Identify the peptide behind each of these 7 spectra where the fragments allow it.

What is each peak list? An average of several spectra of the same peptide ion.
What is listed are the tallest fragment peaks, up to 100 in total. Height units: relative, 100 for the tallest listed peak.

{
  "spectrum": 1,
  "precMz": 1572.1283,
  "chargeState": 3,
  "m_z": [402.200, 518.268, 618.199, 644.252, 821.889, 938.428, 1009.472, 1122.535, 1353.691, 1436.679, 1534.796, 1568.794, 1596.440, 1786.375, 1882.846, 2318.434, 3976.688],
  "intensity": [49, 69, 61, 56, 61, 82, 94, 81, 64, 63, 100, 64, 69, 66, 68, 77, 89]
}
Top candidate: LDAQGRPIPLIAETGGMN[Deamidated]AMIVDSSALTEQVVVDVLASAFDSAGQR, weak
Peak labels: 518.268 -> y5, 938.428 -> y9, 1009.472 -> y10, 1122.535 -> y11, 1353.691 -> b27-NH3^2, 1534.796 -> y15

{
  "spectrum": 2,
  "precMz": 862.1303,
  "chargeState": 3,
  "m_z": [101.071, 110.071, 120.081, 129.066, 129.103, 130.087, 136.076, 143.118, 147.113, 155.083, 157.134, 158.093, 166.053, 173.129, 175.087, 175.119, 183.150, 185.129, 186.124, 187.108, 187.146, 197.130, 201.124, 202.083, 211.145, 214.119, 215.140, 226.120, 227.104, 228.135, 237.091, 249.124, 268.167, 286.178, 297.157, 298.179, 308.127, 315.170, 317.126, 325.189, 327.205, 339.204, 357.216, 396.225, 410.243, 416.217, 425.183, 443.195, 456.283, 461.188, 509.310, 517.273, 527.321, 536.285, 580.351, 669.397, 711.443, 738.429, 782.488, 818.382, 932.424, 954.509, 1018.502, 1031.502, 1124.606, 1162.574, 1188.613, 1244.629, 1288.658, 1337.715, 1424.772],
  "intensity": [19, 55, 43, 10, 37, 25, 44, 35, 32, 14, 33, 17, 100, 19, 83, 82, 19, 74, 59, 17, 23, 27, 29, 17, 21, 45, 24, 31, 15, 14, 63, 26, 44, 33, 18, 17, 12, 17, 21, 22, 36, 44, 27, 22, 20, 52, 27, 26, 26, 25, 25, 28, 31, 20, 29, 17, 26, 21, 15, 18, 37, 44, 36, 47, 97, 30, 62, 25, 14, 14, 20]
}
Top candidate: LATAVAALAVSQSNVGITDRPQLAAM[Oxidation], strong
Monoisotopic mass: 2583.3690 Da
Cleavages seen: 12 of 25
Organism: Escherichia coli
Peak labels: 101.071 -> Imm-Q, 157.134 -> a2, 166.053 -> y1, 185.129 -> b2, 237.091 -> y2, 268.167 -> b3-H2O, 286.178 -> b3, 297.157 -> VSQ-H2O internal, 308.127 -> y3, 315.170 -> VSQ internal, 327.205 -> AALA internal, 339.204 -> b4-H2O, 357.216 -> b4, 410.243 -> PQLA internal, 456.283 -> b5, 509.310 -> b6-H2O, 527.321 -> b6, 580.351 -> b7-H2O, 711.443 -> b8, 738.429 -> y7-CH4SO, 782.488 -> b9, 954.509 -> y9-CH4SO, 1018.502 -> y9, 1124.606 -> y11-CH4SO, 1188.613 -> y11, 1337.715 -> y13-CH4SO, 1424.772 -> y14-CH4SO

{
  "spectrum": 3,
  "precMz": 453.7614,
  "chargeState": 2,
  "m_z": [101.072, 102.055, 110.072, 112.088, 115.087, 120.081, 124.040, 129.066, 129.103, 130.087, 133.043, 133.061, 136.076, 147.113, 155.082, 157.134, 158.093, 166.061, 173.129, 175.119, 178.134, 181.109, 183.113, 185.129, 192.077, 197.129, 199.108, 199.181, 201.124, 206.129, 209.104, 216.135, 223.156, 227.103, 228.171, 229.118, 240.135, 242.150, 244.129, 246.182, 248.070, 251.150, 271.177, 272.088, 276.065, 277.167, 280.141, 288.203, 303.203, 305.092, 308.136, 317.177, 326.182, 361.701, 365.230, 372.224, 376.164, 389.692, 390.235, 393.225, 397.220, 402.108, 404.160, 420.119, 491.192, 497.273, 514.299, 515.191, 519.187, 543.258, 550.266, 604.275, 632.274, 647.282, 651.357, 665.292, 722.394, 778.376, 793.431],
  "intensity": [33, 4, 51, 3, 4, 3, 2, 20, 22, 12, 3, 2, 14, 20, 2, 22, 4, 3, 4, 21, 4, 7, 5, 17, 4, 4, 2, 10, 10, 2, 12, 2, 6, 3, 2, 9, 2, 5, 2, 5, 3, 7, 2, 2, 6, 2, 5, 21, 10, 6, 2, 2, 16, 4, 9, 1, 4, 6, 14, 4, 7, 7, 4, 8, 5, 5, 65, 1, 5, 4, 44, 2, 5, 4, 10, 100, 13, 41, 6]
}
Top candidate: LAAHPEIR, very strong
Monoisotopic mass: 905.5083 Da
Cleavages seen: 6 of 7
Peak labels: 102.055 -> Imm-E, 110.072 -> Imm-H, 112.088 -> Imm-R-NH3, 157.134 -> a2, 158.093 -> y1-NH3, 175.119 -> y1, 185.129 -> b2, 228.171 -> a3, 271.177 -> y2-NH3, 280.141 -> AAH internal, 288.203 -> y2, 317.177 -> y5-H2O^2, 326.182 -> y5^2, 361.701 -> y6^2, 365.230 -> a4, 393.225 -> b4, 397.220 -> y7^2, 497.273 -> y4-NH3, 514.299 -> y4, 651.357 -> y5, 722.394 -> y6, 793.431 -> y7

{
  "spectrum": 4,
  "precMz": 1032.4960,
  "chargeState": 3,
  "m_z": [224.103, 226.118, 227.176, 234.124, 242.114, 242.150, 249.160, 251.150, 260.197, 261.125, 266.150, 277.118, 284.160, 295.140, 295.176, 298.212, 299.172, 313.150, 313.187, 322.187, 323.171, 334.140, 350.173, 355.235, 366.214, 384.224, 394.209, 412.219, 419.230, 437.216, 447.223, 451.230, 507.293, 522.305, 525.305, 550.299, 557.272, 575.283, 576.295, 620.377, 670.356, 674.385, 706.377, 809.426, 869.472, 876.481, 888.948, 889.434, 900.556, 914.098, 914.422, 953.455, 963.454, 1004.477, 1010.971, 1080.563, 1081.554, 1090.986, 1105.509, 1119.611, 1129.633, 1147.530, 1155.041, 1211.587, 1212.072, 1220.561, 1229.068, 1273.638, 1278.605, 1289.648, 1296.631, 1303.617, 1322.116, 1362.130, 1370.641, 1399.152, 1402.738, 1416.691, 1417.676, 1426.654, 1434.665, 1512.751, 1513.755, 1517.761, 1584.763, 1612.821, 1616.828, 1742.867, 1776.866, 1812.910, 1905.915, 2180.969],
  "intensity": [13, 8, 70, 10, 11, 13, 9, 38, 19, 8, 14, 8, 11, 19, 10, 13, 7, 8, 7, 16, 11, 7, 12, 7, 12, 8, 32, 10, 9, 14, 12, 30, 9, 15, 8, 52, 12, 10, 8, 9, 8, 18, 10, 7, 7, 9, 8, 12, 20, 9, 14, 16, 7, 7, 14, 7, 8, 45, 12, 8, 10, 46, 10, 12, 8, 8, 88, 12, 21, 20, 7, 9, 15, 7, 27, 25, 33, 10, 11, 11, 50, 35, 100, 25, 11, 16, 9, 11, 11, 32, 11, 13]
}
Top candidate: LIAGPSVYIC[Carbamidomethyl]DEC[Carbamidomethyl]VDLC[Carbamidomethyl]N[Deamidated]DIIREEIK, strong
Monoisotopic mass: 3094.4661 Da
Cleavages seen: 8 of 25
Organism: Escherichia coli
Peak labels: 227.176 -> b2, 260.197 -> y2, 298.212 -> b3, 355.235 -> b4, 620.377 -> b7-H2O, 674.385 -> y5, 809.426 -> y13^2, 889.434 -> y14^2, 900.556 -> y7, 1220.561 -> y19-H2O^2, 1362.130 -> y22-H2O^2, 1426.654 -> y24-NH3^2

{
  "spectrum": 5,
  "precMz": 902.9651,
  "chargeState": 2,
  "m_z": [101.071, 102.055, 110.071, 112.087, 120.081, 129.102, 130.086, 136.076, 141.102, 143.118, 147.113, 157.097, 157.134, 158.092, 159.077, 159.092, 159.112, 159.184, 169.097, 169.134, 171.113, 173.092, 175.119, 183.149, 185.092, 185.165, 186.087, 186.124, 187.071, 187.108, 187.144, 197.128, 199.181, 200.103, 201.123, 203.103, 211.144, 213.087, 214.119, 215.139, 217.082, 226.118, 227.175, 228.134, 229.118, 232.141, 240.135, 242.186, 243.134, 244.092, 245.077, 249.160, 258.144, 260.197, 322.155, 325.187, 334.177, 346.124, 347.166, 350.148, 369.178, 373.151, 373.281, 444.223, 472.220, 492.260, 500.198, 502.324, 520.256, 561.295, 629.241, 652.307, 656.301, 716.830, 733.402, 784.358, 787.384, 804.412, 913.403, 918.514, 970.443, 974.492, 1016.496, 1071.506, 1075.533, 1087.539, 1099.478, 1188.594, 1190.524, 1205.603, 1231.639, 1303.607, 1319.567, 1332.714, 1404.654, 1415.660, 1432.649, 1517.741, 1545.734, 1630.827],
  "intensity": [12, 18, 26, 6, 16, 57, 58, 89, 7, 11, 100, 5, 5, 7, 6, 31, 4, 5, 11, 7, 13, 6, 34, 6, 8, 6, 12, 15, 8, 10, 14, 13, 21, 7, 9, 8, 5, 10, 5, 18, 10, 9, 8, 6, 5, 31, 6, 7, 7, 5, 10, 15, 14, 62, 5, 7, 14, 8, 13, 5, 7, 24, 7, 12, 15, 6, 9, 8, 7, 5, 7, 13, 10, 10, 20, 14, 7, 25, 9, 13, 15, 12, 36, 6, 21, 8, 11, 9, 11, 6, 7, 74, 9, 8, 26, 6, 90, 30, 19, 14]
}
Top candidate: LGYWQRPDATDEIIK, very strong
Monoisotopic mass: 1803.9155 Da
Cleavages seen: 10 of 14
Organism: Escherichia coli
Peak labels: 101.071 -> Imm-Q, 102.055 -> Imm-E, 112.087 -> Imm-R-NH3, 129.102 -> y1-H2O, 130.086 -> y1-NH3, 136.076 -> Imm-Y, 143.118 -> a2, 147.113 -> y1, 159.077 -> DA-CO internal, 159.092 -> Imm-W, 171.113 -> b2, 173.092 -> AT internal, 185.092 -> PD-CO internal, 187.071 -> DA internal, 199.181 -> II-CO internal, 213.087 -> PD internal, 215.139 -> EI-CO internal, 217.082 -> TD internal, 227.175 -> II internal, 242.186 -> y2-H2O, 243.134 -> EI internal, 245.077 -> DE internal, 260.197 -> y2, 322.155 -> YW-CO internal, 334.177 -> b3, 346.124 -> TDE internal, 350.148 -> YW internal, 373.281 -> y3, 444.223 -> y8-NH3^2, 492.260 -> y9-H2O^2, 500.198 -> PDATD internal, 502.324 -> y4, 520.256 -> b4, 629.241 -> PDATDE internal, 652.307 -> b11^2, 716.830 -> b12^2, 787.384 -> b6-NH3, 804.412 -> b6, 1016.496 -> b8, 1087.539 -> b9, 1303.607 -> b11, 1404.654 -> a12, 1432.649 -> b12, 1517.741 -> a13, 1545.734 -> b13

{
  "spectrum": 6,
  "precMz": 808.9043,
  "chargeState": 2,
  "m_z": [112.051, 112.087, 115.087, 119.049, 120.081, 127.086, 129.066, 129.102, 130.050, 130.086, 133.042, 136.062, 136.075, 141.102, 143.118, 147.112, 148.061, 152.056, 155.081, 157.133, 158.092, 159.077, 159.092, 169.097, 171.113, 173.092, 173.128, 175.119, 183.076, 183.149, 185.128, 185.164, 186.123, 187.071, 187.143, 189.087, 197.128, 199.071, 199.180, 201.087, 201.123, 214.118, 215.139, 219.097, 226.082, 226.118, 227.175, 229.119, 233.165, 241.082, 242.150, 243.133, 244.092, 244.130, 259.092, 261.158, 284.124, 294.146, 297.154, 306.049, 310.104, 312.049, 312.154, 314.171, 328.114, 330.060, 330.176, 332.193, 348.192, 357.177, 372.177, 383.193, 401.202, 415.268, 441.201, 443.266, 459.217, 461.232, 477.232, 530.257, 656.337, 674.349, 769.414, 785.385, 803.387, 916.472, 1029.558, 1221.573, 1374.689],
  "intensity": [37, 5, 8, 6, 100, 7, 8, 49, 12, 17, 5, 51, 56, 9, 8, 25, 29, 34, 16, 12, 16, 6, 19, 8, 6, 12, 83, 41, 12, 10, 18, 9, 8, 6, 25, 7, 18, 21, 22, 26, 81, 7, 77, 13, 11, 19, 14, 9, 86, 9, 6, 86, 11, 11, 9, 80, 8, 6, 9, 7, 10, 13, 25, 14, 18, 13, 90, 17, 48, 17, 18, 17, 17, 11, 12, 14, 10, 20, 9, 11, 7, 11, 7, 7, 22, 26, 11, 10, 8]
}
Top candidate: LEESEILENVEANK, very strong
Monoisotopic mass: 1615.7941 Da
Cleavages seen: 11 of 13
Peak labels: 129.102 -> y1-H2O, 130.086 -> y1-NH3, 147.112 -> y1, 215.139 -> a2, 243.133 -> b2, 244.130 -> y2-NH3, 261.158 -> y2, 332.193 -> y3, 357.177 -> LEN internal, 372.177 -> b3, 441.201 -> b4-H2O, 459.217 -> b4, 461.232 -> y4, 656.337 -> y6-H2O, 674.349 -> y6, 785.385 -> y7-H2O, 803.387 -> y7, 916.472 -> y8, 1029.558 -> y9, 1374.689 -> y12

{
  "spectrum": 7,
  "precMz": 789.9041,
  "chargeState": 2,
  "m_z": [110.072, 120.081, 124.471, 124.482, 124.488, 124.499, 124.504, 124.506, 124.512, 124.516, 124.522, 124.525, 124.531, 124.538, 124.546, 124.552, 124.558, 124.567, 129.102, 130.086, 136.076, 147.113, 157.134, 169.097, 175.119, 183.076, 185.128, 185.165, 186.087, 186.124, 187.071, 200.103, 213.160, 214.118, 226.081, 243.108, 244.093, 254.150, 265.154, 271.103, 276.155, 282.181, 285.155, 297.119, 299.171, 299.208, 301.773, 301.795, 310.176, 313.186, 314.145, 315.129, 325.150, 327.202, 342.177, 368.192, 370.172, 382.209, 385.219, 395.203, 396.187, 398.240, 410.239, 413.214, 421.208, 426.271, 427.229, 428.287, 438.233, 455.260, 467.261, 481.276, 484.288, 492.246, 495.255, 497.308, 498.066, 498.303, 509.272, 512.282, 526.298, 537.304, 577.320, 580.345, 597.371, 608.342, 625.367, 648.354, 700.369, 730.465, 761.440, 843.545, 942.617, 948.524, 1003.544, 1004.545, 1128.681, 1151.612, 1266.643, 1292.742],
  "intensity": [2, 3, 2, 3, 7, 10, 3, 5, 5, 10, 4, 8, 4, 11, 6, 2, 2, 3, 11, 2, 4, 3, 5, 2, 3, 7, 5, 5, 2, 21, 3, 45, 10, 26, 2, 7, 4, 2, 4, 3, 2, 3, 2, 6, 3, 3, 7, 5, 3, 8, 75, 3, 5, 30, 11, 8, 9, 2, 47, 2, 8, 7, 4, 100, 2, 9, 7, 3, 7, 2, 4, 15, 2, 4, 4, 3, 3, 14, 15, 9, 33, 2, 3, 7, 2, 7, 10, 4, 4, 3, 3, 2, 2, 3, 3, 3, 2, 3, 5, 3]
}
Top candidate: LAEDFNQLASTLEK, strong
Monoisotopic mass: 1577.7937 Da
Cleavages seen: 7 of 13
Peak labels: 120.081 -> Imm-F, 129.102 -> y1-H2O, 130.086 -> y1-NH3, 147.113 -> y1, 157.134 -> a2, 185.128 -> b2, 276.155 -> y2, 577.320 -> y5, 648.354 -> y6, 761.440 -> y7, 1003.544 -> y9

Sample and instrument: Organism of origin: Escherichia coli. Fragmentation used: HCD.